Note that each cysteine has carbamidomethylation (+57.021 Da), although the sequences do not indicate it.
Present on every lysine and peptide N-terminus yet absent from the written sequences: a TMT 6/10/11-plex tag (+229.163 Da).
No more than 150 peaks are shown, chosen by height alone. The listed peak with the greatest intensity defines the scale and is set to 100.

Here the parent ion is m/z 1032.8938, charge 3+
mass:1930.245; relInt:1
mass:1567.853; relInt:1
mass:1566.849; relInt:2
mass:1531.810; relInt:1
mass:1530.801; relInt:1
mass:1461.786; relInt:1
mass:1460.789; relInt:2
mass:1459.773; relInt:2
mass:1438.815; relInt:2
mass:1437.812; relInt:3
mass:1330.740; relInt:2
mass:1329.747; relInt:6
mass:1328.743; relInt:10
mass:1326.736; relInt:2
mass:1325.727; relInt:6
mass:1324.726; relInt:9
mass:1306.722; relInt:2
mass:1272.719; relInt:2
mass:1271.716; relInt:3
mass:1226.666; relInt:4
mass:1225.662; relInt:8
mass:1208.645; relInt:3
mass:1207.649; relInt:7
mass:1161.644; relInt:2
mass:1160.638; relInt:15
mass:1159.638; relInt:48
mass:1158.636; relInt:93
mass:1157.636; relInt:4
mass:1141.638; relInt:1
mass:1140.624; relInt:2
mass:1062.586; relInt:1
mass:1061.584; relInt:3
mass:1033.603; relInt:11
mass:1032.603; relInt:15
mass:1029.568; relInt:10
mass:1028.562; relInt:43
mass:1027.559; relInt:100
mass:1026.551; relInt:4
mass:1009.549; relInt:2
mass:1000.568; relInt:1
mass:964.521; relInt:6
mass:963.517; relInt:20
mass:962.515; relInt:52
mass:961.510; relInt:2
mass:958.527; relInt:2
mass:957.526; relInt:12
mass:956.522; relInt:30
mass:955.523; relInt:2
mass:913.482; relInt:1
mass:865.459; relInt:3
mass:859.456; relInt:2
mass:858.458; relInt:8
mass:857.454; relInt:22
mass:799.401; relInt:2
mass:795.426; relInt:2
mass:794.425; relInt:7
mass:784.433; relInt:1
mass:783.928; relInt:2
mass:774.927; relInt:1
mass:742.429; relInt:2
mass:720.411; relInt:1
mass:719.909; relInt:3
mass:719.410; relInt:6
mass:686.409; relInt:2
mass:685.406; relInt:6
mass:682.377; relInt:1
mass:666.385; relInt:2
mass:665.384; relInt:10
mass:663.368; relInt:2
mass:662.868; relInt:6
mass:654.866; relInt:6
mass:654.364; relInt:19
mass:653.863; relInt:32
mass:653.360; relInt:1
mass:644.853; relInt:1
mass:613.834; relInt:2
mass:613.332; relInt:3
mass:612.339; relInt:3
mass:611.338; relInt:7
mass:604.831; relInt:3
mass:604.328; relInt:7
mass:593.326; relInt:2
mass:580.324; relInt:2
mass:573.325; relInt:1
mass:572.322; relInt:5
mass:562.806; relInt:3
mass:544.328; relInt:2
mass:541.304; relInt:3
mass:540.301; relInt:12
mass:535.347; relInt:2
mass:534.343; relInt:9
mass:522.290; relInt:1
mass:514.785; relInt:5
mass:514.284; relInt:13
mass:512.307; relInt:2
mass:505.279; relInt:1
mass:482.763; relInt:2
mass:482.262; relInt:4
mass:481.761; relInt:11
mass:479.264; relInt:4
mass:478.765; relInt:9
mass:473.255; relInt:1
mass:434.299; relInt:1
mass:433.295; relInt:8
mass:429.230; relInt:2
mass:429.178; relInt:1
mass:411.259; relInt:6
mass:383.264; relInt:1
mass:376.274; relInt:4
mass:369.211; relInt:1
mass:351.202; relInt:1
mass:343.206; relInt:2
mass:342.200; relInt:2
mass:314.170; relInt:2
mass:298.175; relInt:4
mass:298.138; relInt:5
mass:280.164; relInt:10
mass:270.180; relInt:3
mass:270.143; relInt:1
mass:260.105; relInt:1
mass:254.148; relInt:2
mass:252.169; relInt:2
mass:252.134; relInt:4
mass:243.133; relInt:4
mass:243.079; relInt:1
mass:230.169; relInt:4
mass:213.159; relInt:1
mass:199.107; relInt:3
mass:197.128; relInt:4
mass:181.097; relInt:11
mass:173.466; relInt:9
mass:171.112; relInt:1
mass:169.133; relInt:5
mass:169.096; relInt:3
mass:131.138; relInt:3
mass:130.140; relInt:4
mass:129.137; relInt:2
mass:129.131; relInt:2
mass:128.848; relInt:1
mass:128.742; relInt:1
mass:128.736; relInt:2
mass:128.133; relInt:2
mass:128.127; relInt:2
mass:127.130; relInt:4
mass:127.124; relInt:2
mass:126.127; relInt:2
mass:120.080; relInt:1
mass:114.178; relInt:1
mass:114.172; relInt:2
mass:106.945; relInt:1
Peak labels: 126.127 -> tag reporter | 127.124 -> tag reporter | 127.130 -> tag reporter | 128.127 -> tag reporter | 128.133 -> tag reporter | 129.131 -> tag reporter | 129.137 -> tag reporter | 130.140 -> tag reporter | 131.138 -> tag reporter | 169.096 -> internal-AP | 169.133 -> internal-PV-CO | 171.112 -> internal-LG | 181.097 -> internal-PT-H2O | 197.128 -> internal-PV | 199.107 -> internal-PT | 213.159 -> internal-VL | 230.169 -> whole tag | 243.133 -> internal-LE | 252.134 -> internal-APT-H2O | 260.105 -> internal-AMG | 270.143 -> internal-APT | 270.180 -> internal-GVL | 280.164 -> internal-PTV-H2O | 298.138 -> internal-PAE | 298.175 -> internal-PTV | 314.170 -> internal-LEA | 342.200 -> internal-VLE | 369.211 -> internal-VAPT | 376.274 -> y1 | 411.259 -> internal-PTVL | 429.178 -> internal-PAEM | 433.295 -> y2 | 434.299 -> y2 iso1 | 473.255 -> b3 | 481.761 -> y7^2 | 482.262 -> y7^2 iso1 | 482.763 -> y7^2 iso2 | 522.290 -> y8-H2O^2 | 534.343 -> y3 | 535.347 -> y3 iso1 | 540.301 -> internal-PTVLE | 541.304 -> internal-PTVLE iso1 | 544.328 -> a4 | 572.322 -> b4 | 573.325 -> b4 iso1 | 611.338 -> internal-PTVLEA | 612.339 -> internal-PTVLEA iso1 | 665.384 -> y4 | 666.385 -> y4 iso1 | 685.406 -> b5 | 686.409 -> b5 iso1 | 742.429 -> b6 | 794.425 -> y5 | 795.426 -> y5 iso1 | 857.454 -> b7 | 858.458 -> b7 iso1 | 859.456 -> b7 iso2 | 865.459 -> y6 | 956.522 -> b8 | 957.526 -> b8 iso1 | 958.527 -> b8 iso2 | 962.515 -> y7 | 963.517 -> y7 iso1 | 964.521 -> y7 iso2 | 1009.549 -> b9-H2O | 1026.551 -> y18-H2O^2 | 1027.559 -> b9 | 1028.562 -> b9 iso1 | 1029.568 -> b9 iso2 | 1061.584 -> y8 | 1062.586 -> y8 iso1 | 1140.624 -> y9-H2O | 1158.636 -> y9 | 1159.638 -> y9 iso1 | 1160.638 -> y9 iso2 | 1161.644 -> y9 iso3 | 1207.649 -> b11-H2O | 1208.645 -> b11-H2O iso1 | 1225.662 -> b11 | 1226.666 -> b11 iso1 | 1271.716 -> y10 | 1272.719 -> y10 iso1 | 1306.722 -> b12-H2O | 1324.726 -> b12 | 1325.727 -> b12 iso1 | 1326.736 -> b12 iso2 | 1328.743 -> y11 | 1329.747 -> y11 iso1 | 1330.740 -> y11 iso2 | 1437.812 -> b13 | 1438.815 -> b13 iso1 | 1459.773 -> y12 | 1460.789 -> y12 iso1 | 1461.786 -> y12 iso2 | 1566.849 -> b14 | 1567.853 -> b14 iso1
Likeliest peptide: EGGVLGDVAPTVLEAMGLPVPAEMTGK (prob. 0.99)
Mods: only the fixed ones; Elemental formula: C131[13C]8H232N30[15N]2O42S2; Mass error: -1.8 ppm; Intensity explained: 78%; Bonds covered: 23 of 26; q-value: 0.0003; Organism: Chaetomium thermophilum; Precursor neutral mass: 3095.660 Da; Stretches of unproven order: E1-G3, P10-T11

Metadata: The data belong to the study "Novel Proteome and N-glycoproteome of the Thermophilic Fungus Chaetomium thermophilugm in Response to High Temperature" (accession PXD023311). Organism(s): Thermochaetoides thermophila. Recorded for this sample: strain: CGMCC 3.17990; material: mycelium; medium: CCM medium; time: 3 days growth; temperature: 30, 50 and 55 °C mixed in one TMT set; fraction: 6. Protein cleavage by trypsin. MS/MS on Q Exactive Plus, fragmentation by HCD.